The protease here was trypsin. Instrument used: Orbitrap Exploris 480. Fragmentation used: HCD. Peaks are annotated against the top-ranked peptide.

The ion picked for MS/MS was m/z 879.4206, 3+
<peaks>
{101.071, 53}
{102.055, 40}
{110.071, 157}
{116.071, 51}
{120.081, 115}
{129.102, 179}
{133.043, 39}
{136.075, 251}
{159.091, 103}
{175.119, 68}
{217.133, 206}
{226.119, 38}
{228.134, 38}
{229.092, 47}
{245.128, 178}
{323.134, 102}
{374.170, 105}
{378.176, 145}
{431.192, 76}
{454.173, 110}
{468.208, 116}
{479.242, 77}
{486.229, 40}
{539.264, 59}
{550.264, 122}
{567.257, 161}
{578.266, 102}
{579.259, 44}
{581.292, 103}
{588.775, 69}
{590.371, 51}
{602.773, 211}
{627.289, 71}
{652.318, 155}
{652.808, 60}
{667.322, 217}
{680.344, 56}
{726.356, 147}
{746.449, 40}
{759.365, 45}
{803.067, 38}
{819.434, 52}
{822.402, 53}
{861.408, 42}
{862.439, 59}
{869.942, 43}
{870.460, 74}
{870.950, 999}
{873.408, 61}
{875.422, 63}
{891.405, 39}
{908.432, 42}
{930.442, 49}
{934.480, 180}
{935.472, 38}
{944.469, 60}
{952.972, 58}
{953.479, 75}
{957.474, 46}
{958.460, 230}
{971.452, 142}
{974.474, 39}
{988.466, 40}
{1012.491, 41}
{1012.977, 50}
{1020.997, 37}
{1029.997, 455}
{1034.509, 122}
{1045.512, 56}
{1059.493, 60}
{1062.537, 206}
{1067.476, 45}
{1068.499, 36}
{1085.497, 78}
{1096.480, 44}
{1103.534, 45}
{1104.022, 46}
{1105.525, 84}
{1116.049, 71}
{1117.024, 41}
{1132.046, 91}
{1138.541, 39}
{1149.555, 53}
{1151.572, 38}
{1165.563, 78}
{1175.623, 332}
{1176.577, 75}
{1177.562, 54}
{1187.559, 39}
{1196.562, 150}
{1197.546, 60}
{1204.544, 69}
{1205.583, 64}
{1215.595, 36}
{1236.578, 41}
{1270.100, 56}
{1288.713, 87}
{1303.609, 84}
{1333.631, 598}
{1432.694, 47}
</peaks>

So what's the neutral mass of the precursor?
2635.240 Da, found by subtracting 1.00728 from the m/z and multiplying the difference by 3.

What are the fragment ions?
102.055,imm E
110.071,imm H
120.081,imm F
175.119,y1
217.133,a2
245.128,b2
374.170,b3
431.192,b4
550.264,a5
578.266,b5
602.773,b11++
627.289,PFSTGH internal
652.318,b12++
667.322,y14++
819.434,y8
873.408,precursor-H2O+++
891.405,b8-H2O
988.466,y10-NH3
1020.997,y21-H2O++
1029.997,y21++
1045.512,y11-NH3
1062.537,y11
1067.476,b10
1103.534,y22++
1132.046,y23++
1149.555,y12
1187.559,y24-H2O++
1196.562,y24++
1204.544,b11
1236.578,y13
1270.100,y25++
1303.609,b12
1333.631,y14
1432.694,y15

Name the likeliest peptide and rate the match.
1) PFEGFPFSTGHVPSSGGESSAIANTR, probability 0.99

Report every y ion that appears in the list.
y1, y8, y11, y12, y13, y14, y15, y21, y22, y23, y24 and y25.